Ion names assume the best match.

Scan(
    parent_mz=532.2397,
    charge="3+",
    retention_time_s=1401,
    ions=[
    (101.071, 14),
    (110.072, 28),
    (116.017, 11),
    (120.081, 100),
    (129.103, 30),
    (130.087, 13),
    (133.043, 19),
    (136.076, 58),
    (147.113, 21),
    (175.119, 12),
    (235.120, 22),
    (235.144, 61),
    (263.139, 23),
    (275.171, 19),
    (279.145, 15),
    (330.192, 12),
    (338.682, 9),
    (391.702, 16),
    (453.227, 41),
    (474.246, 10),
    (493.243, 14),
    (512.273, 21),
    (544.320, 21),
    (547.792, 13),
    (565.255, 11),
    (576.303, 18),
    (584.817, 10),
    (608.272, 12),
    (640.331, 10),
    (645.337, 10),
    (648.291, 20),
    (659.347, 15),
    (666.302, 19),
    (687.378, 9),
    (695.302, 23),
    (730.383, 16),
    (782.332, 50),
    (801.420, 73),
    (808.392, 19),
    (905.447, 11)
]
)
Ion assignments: immonium F = 120.081, y7 = 782.332, y1-H2O = 129.103, immonium H = 110.072, y6 = 695.302, b2 = 235.120, y1 = 147.113, b6-H2O = 648.291, b6 = 666.302, immonium C(cam) = 133.043, y4 = 493.243, y1-NH3 = 130.087, b3-H2O = 330.192, y5 = 608.272, b5 = 565.255
What it could be:
  HPLGC(+57.02)TFSSDC(+57.02)SVK, high, 99%
Theoretical neutral mass: 1593.6916 Da
Error: +3.6 ppm
Matched intensity: 42%
Backbone bonds with an ion: 8 of 13
Order taken from the database: H1-P2, L3-C5, C11-V13

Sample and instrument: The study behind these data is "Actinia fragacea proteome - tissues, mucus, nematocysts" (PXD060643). The specimen is from Actinia fragacea. The sample: extract: SDT buffer protein extract, trypsin digest. Peptides were produced with trypsin as the protease. How were the spectra acquired? On Q Exactive HF, using HCD.